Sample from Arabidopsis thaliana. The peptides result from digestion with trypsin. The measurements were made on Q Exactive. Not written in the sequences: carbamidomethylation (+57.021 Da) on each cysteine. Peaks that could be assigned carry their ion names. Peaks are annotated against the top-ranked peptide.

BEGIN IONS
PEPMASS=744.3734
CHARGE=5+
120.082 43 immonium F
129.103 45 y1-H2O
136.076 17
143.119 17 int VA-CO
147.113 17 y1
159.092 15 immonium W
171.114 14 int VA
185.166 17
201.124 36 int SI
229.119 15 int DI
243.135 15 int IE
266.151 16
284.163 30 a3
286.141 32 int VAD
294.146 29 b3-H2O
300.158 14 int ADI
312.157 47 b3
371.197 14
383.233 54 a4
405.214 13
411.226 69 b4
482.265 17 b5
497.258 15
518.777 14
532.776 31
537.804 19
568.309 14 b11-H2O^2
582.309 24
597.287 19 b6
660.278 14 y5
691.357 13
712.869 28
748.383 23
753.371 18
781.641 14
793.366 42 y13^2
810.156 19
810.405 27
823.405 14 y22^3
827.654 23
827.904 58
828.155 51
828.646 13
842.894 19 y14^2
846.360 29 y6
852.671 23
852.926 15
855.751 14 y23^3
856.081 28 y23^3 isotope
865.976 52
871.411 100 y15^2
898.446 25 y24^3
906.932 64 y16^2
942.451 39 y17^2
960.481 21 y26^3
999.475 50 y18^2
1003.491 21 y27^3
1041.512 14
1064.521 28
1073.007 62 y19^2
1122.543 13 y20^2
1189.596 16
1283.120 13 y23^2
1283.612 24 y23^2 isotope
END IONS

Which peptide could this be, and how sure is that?
1. (pyro)-QSIVADIESVKPSHVFNAAGVTGRPNVDWCESHK	99%